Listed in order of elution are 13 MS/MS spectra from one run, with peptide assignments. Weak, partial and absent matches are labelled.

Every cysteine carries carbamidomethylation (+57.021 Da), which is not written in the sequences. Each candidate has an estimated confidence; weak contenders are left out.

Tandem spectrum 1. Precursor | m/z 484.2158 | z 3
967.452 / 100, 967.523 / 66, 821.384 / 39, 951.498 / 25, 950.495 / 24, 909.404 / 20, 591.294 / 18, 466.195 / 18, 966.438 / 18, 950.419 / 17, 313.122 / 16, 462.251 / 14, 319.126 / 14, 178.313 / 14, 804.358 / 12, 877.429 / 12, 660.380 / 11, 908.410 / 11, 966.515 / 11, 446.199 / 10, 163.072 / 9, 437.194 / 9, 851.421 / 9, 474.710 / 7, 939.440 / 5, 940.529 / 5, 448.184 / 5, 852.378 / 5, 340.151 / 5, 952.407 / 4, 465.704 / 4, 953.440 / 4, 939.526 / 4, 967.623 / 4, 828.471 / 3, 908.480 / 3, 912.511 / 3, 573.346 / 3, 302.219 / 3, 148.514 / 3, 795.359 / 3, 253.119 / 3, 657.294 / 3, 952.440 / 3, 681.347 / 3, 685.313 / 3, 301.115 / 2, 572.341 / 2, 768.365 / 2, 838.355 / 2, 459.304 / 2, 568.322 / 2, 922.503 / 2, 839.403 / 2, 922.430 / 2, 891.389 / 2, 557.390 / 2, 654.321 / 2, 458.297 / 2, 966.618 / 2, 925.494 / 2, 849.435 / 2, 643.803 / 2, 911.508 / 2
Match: unidentified

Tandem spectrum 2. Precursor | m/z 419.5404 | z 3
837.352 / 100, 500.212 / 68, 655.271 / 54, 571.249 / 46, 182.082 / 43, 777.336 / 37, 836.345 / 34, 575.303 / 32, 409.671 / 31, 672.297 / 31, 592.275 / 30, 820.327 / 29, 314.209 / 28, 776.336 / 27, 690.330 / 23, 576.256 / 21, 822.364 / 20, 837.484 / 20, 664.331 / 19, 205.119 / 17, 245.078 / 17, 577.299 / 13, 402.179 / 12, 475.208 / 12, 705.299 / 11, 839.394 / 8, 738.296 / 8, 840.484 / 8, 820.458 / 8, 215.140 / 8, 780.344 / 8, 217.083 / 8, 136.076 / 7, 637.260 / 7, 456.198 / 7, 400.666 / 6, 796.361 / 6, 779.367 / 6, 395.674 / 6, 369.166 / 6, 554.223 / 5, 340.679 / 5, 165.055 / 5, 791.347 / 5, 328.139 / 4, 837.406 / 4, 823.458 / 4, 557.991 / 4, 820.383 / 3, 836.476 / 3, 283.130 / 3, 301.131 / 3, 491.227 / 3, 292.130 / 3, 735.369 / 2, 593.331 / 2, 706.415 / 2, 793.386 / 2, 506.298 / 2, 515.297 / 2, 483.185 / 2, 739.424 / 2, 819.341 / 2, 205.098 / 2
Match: no confident match

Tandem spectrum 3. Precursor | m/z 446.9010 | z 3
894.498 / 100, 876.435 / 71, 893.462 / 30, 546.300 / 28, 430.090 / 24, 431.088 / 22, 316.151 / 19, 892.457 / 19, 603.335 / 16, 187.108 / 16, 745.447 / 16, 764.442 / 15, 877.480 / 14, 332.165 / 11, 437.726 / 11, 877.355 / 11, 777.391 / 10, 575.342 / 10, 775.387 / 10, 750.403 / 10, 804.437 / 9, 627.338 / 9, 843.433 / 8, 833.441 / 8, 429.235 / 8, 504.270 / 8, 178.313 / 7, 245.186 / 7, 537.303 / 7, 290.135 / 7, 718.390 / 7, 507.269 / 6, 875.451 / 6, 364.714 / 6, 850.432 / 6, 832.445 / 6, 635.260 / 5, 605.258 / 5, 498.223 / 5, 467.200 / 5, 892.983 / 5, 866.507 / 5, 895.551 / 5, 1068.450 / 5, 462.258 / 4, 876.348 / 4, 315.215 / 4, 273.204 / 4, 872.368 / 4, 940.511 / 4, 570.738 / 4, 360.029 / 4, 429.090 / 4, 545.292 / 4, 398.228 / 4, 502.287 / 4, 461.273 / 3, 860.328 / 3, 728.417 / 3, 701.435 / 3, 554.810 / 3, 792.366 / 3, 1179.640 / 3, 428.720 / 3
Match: not identified

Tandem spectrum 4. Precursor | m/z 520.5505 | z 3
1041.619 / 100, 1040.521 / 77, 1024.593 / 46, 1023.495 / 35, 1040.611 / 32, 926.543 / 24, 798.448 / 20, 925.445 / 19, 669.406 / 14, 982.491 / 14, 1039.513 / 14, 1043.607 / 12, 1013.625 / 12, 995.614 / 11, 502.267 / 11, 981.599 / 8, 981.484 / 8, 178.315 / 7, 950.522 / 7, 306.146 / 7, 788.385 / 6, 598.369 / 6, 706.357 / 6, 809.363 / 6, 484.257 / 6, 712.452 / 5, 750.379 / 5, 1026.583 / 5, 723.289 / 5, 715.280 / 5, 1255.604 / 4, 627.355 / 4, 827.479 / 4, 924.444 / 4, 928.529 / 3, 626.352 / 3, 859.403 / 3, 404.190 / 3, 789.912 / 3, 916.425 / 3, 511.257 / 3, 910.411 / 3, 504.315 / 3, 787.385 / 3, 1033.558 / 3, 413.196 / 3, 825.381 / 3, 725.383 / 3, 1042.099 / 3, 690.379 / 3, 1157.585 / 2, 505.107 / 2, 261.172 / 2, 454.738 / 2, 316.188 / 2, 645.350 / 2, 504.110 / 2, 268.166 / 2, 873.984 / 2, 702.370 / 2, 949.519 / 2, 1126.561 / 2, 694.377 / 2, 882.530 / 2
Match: unidentified

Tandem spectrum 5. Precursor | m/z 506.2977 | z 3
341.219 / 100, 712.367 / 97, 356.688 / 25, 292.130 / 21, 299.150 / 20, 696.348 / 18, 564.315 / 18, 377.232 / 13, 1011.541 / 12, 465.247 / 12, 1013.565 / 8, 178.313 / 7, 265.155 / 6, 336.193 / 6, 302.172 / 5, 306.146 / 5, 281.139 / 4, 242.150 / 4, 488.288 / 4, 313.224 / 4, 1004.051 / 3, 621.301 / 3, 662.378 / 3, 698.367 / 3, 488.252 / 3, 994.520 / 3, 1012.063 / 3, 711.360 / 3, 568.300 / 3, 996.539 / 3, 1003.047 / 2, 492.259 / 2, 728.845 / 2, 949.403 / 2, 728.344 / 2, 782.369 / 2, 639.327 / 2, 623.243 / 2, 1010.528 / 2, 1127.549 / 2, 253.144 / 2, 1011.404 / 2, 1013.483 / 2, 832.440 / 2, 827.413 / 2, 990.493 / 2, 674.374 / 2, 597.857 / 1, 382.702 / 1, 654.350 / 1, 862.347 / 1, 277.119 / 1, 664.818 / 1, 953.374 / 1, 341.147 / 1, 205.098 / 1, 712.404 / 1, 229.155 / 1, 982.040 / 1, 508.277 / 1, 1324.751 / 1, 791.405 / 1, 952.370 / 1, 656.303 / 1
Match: unknown

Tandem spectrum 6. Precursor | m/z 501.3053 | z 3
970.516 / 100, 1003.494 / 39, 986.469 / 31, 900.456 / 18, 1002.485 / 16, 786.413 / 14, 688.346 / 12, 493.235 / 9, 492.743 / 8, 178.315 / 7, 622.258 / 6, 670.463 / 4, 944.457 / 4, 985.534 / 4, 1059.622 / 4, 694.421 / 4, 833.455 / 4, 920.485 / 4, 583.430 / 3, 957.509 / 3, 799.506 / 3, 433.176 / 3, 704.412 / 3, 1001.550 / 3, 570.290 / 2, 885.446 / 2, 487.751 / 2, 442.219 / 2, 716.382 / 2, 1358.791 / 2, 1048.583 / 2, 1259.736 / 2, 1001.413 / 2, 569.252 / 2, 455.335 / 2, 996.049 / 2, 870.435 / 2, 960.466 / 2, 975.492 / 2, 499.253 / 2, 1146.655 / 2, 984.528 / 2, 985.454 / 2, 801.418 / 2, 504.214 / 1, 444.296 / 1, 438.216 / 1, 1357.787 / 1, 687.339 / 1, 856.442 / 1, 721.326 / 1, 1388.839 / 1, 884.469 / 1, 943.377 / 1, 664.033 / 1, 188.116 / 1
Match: KKVSIPEGYGVIVL
Confidence in the match: 80%
Also possible: anything else (20%)
Assignments: c6 (670.463); c13^2+ (694.421); z7 (704.412); c7 (799.506); z8 (833.455); b9-17 (985.534); z13 (1357.787); z13+1 (1358.791)

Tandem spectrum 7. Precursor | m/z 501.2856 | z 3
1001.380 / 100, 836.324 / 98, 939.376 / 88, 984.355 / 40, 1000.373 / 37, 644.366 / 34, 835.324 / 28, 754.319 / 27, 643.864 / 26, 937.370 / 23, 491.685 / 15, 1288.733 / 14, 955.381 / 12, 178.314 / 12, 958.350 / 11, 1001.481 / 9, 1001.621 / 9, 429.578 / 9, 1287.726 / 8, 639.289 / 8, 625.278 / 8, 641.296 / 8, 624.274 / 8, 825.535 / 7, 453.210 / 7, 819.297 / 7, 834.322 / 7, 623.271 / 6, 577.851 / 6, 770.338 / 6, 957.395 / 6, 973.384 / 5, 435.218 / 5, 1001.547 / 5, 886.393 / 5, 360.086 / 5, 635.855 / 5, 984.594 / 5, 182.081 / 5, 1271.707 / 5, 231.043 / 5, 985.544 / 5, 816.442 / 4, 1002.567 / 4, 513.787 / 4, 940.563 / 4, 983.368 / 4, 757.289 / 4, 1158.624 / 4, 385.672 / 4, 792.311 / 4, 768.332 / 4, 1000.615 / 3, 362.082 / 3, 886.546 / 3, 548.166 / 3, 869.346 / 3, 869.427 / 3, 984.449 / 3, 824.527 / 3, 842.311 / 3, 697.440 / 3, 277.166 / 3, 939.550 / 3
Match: unknown

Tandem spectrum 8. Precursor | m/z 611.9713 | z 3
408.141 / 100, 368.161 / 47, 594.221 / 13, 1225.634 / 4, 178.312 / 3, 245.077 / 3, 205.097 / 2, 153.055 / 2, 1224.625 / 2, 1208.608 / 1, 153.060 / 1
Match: unassigned

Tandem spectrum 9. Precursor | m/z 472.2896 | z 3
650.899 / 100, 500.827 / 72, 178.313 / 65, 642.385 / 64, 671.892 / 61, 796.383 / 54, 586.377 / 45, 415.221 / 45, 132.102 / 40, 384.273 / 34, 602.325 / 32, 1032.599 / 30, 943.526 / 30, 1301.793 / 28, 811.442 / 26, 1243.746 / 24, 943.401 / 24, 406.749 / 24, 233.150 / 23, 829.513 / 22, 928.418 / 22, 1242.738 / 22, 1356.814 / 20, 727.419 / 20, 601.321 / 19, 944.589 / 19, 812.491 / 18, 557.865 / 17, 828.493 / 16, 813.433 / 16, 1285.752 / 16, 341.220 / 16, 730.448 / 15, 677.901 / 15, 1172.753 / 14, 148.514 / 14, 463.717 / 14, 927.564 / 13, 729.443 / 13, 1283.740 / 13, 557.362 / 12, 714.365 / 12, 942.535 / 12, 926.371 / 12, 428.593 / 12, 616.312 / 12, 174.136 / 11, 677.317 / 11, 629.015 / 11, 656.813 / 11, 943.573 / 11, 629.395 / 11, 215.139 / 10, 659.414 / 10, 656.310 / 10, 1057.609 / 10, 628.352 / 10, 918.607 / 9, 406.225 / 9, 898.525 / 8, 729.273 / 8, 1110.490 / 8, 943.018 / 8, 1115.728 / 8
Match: RLPRPLPAVPGEL
Confidence in the match: 98%
Also possible: n/a
Assignments: y1 (132.102); c1 (174.136); c3 (384.273); y4 (415.221); b9^2+ (500.827); c10^2+ (557.865); c11^2+ (586.377); b12^2+ (642.385); c12^2+ (650.899); c8 (918.607); z10 (1032.599); z12 (1242.738); z12+1 (1243.746)

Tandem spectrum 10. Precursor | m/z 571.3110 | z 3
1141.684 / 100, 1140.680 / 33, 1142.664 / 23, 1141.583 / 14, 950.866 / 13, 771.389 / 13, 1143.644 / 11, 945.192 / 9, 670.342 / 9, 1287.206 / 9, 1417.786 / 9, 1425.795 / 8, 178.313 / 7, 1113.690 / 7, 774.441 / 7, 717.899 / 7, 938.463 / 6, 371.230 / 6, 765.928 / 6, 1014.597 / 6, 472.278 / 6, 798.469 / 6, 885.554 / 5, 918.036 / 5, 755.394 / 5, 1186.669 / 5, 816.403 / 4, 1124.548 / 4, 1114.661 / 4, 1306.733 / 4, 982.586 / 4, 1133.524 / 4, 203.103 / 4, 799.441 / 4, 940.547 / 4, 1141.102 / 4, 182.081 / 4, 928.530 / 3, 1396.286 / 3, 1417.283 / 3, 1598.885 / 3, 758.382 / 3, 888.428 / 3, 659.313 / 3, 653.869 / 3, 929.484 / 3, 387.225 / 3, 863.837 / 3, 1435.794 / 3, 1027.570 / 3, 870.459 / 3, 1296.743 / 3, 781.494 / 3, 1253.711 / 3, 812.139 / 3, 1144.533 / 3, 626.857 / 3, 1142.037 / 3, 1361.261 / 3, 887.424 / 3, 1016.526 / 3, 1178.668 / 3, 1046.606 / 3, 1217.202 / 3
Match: no reliable match

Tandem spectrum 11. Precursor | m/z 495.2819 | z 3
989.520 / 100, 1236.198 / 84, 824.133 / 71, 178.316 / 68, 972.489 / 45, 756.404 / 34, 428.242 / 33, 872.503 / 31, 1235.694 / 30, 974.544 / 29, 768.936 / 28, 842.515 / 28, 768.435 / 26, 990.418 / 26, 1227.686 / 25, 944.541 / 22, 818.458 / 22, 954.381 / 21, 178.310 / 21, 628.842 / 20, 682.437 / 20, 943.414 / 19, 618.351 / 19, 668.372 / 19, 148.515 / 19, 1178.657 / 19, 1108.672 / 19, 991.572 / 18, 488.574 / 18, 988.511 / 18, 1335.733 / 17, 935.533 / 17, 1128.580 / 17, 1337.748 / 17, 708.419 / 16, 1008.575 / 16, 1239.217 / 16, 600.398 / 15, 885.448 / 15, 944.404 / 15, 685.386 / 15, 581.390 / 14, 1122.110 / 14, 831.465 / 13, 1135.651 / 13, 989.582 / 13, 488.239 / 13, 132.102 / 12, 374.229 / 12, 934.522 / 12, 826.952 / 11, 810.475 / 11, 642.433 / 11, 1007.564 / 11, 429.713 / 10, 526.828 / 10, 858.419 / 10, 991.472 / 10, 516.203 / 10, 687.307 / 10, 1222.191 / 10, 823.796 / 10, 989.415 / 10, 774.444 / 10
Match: SSWAPPLERSKLL
Confidence in the match: 90%
Also possible: n/a
Assignments: y1 (132.102); y9^2+ (526.828); z5 (600.398); c11^2+ (628.842); c12^2+ (685.386); c7 (756.404); c8 (885.448); z10+1 (1108.672); c10 (1128.580)

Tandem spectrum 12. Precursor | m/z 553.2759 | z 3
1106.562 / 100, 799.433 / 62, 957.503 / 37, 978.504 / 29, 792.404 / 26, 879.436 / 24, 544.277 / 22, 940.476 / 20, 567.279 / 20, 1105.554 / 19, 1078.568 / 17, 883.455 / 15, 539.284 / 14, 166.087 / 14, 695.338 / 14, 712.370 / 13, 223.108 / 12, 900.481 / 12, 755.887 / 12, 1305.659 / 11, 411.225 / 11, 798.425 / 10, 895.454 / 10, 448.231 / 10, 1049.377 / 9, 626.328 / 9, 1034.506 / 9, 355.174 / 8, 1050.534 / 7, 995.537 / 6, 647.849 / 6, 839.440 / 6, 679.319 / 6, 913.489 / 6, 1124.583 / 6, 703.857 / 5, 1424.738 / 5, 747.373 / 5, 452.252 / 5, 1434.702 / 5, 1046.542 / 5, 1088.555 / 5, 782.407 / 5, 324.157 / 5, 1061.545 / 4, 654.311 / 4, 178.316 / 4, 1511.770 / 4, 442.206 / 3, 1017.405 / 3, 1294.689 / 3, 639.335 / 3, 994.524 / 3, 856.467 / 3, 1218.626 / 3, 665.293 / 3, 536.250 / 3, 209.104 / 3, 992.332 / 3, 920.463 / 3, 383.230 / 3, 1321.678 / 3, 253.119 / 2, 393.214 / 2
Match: unknown

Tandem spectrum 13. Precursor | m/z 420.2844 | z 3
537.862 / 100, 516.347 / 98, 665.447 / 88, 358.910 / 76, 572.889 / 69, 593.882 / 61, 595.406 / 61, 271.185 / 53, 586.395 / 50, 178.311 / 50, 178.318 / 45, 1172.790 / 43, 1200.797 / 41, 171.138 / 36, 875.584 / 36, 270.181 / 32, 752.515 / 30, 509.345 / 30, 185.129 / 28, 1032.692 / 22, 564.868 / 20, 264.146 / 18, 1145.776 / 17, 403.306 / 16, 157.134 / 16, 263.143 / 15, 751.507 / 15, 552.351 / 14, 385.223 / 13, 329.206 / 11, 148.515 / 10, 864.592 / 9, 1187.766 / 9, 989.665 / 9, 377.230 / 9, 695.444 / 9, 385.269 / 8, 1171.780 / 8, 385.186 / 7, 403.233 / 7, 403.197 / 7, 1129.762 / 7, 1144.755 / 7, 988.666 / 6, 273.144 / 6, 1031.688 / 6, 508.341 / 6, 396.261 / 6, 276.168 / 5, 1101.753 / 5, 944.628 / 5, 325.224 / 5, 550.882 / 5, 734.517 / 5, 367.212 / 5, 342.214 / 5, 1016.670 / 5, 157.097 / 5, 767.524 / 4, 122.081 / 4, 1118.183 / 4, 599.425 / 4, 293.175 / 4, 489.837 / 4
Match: ALPLPRLPRIL
Confidence in the match: 95%
Also possible: n/a
Assignments: a2 (157.134); b2 (185.129); y9^3+ (358.910); z3 (385.269); c5-1 (508.341); c5 (509.345); c9^2+ (516.347); y9^2+ (537.862); c10^2+ (572.889); z10^2+ (586.395); z5 (595.406); c6 (665.447); z6 (751.507); z6+1 (752.515); y6 (767.524); c8 (875.584); c9 (1031.688); z10 (1171.780); z10+1 (1172.790)

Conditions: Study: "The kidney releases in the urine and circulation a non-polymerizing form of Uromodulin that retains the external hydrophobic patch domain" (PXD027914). The specimen is from Homo sapiens. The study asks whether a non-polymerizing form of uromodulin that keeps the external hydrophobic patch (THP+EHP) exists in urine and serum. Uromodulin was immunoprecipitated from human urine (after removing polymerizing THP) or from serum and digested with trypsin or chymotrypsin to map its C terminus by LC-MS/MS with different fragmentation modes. Conditions of this sample: method: Orbitrap Fusion Lumos, chymotrypsin digest, EThcD. Protein cleavage by chymotrypsin. Method used for fragmentation: EThcD.